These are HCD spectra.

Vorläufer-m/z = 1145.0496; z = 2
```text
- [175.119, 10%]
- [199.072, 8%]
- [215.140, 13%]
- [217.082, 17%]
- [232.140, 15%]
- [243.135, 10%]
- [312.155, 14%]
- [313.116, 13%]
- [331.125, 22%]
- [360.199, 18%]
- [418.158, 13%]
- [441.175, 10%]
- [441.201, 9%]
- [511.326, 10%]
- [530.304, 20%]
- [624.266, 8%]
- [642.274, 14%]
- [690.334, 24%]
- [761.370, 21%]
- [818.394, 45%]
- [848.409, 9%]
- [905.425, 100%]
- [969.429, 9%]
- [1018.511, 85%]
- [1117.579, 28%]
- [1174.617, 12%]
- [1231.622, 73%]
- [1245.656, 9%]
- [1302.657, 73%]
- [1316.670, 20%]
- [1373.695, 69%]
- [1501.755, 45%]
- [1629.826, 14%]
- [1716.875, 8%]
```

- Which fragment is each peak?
  232.140 [y2], 360.199 [y3], 530.304 [y5], 690.334 [y6], 761.370 [y7], 818.394 [y8], 905.425 [y9], 1018.511 [y10], 1117.579 [y11], 1231.622 [y12], 1302.657 [y13], 1373.695 [y14], 1501.755 [y15], 1629.826 [y16], 243.135 [b2], 312.155 [b3-H2O], 441.201 [b4-H2O], 642.274 [b6-H2O], 969.429 [b9-H2O], 215.140 [a2], 199.072 [SE-H2O internal], 217.082 [SE internal], 313.116 [SEN-H2O internal], 331.125 [SEN internal], 418.158 [SENS internal]

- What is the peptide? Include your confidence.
  * ELSENSQQAANVLSGAC(+57.02)GLQRG: 0.99

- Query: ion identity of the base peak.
  The ion y9 accounts for m/z 905.425: the last 9 residues (SGACGLQRG), charge 1+.